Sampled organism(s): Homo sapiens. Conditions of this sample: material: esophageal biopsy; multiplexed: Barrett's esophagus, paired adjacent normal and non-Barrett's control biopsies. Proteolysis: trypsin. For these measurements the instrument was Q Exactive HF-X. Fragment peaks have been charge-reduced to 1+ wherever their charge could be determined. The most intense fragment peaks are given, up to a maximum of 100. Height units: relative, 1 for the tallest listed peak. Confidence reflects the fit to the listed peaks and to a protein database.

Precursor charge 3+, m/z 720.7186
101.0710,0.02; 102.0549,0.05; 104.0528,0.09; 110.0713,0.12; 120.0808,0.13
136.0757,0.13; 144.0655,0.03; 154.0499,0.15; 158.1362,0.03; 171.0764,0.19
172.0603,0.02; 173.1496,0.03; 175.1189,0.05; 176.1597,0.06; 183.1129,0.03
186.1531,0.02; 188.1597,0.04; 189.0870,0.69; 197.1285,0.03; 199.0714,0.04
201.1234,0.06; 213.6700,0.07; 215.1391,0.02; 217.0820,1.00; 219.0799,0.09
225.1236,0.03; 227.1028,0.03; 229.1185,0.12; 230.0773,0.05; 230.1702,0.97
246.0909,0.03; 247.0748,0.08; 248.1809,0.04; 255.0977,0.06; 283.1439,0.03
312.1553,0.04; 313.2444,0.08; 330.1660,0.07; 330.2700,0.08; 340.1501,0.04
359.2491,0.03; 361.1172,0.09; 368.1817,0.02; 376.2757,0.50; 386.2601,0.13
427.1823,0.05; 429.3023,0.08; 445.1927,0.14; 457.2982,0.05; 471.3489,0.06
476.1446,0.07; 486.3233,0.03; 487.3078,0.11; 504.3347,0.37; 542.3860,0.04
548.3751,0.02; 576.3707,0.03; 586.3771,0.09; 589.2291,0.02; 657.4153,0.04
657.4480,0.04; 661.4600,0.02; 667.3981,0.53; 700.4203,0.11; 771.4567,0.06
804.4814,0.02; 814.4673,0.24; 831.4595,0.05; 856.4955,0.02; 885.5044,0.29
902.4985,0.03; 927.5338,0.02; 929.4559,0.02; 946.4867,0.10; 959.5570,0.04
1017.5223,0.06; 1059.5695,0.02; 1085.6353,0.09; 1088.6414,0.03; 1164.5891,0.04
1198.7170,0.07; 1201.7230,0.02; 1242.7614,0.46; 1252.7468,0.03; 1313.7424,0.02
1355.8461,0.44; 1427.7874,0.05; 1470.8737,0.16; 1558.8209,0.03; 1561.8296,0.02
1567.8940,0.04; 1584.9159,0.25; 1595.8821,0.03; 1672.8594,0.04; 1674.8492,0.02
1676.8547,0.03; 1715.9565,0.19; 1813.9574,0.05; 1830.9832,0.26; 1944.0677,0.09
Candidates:
- SEIDMNDIK(tmt)AFYQK(tmt) (prob. 99%)
Modifications: a TMT 6/10/11-plex tag on K9 and a TMT 6/10/11-plex tag on K14
Formula: C91[13C]8H156N20[15N]2O29S
Calculated mass: 2159.1338 Da
Mass error: +0.1 ppm
Share of listed intensity explained: 77%
Source protein: Annexin A1 (ANXA1, P04083)
Location: 304-317
Measured neutral mass: 2159.134 Da
Peak assignments:
376.28 → y1 +K(tmt)
504.33 → y2 +Q
667.40 → y3 +Y
814.47 → y4 +F
885.50 → y5 +A
1242.76 → y6 +K(tmt)
1355.85 → y7 +I
1470.87 → y8 +D
1584.92 → y9 +N
1715.96 → y10 +M
1830.98 → y11 +D
1944.07 → y12 +I
217.08 → b2 +SE
330.17 → b3 +I
445.19 → b4 +D
359.25 → y1-NH3
486.32 → y2-H2O
487.31 → y2-NH3
1567.89 → y9-NH3
1813.96 → y11-NH3
199.07 → b2-H2O
312.16 → b3-H2O
427.18 → b4-H2O
189.09 → a2
201.12 → internal ID-CO
219.08 → internal DM-CO
229.12 → internal ID
230.08 → internal ND
246.09 → internal MN
247.07 → internal DM
361.12 → internal DMN
429.30 → internal K(tmt)A
471.35 → internal IK(tmt)
476.14 → internal DMND
542.39 → internal IK(tmt)A
576.37 → internal K(tmt)AF
586.38 → internal DIK(tmt)
657.42 → internal DIK(tmt)A
700.42 → internal NDIK(tmt)
101.07 → Q immonium
102.05 → E immonium
104.05 → M immonium
120.08 → F immonium
136.08 → Y immonium
230.17 → tag ion